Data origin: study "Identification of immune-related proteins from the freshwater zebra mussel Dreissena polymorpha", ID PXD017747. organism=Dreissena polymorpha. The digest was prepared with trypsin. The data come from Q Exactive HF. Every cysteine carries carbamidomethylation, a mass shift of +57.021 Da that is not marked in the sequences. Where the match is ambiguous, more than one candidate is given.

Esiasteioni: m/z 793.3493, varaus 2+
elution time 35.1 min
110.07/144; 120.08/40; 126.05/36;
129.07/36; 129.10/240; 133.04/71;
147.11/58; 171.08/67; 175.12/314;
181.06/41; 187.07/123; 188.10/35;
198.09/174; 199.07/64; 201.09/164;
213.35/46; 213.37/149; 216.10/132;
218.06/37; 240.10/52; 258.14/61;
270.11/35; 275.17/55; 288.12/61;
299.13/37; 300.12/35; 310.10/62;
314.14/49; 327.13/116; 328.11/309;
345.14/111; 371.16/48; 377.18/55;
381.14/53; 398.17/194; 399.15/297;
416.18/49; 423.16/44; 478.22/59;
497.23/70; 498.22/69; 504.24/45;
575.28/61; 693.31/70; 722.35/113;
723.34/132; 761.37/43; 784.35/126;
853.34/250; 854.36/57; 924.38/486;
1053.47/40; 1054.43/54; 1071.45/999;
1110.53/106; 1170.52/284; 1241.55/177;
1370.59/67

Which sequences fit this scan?
  QSEAVFACNTTSDR (99%)

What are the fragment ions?
imm. F: 120.08
imm. C(cam): 133.04
y1: 175.12
a2: 188.10
b2-H2O: 198.09
b2-NH3: 199.07
internal EA: 201.09
b2: 216.10
internal SEA-H2O: 270.11
internal SEA: 288.12
b3-H2O: 327.13
b3-NH3: 328.11
b3: 345.14
y3: 377.18
b4-H2O: 398.17
b4-NH3: 399.15
b4: 416.18
y4: 478.22
b5-H2O: 497.23
b5-NH3: 498.22
y6: 693.31
precursor-H2O^2: 784.35
y7: 853.34
y8: 924.38
y9-NH3: 1054.43
y9: 1071.45
y10: 1170.52
y11: 1241.55
y12: 1370.59